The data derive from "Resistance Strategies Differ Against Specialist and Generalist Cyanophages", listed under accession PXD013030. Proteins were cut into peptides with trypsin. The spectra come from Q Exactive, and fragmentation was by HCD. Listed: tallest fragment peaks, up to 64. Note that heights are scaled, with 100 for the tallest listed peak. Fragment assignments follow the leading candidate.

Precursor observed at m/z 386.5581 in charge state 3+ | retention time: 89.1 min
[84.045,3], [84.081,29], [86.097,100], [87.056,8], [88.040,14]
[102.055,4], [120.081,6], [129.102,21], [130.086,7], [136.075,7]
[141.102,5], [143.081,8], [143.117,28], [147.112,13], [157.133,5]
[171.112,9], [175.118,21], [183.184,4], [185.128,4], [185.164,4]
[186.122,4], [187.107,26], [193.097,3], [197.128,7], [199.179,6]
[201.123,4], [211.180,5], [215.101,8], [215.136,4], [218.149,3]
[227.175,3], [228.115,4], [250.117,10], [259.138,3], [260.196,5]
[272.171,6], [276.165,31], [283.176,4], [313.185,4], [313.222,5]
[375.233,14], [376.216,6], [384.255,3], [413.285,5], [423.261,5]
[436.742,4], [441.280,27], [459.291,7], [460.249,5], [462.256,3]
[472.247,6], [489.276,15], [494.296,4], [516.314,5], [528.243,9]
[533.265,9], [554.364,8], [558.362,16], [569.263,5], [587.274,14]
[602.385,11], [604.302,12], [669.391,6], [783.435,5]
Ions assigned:
y1 +R: 175.12
y2 +T: 276.17
y3 +V: 375.23
y4 +N: 489.28
y5 +D: 604.30
b3 +KLA: 313.22
b4 +A: 384.26
b5 +G: 441.28
b6 +L: 554.36
b7 +D: 669.39
b8 +N: 783.44
y2-NH3: 259.14
y4-NH3: 472.25
y5-NH3: 587.27
a5: 413.29
internal-AA: 143.08
internal-GL-CO: 143.12
internal-LA-CO: 157.13
internal-GL: 171.11
internal-LA: 185.13
internal-VT: 201.12
internal-LAAG: 313.19
immonium K-NH3: 84.08
immonium L/I: 86.10
immonium N: 87.06
immonium D: 88.04
Possible sequences:
* KLAAGLDNVTR - secure
Mods: none; Monoisotopic mass: 1156.6564 Da; Precursor mass error: -3.4 ppm; Matched intensity: 60%; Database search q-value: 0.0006; Termini: one end was not made by the enzyme; Order taken from the database: K1-A3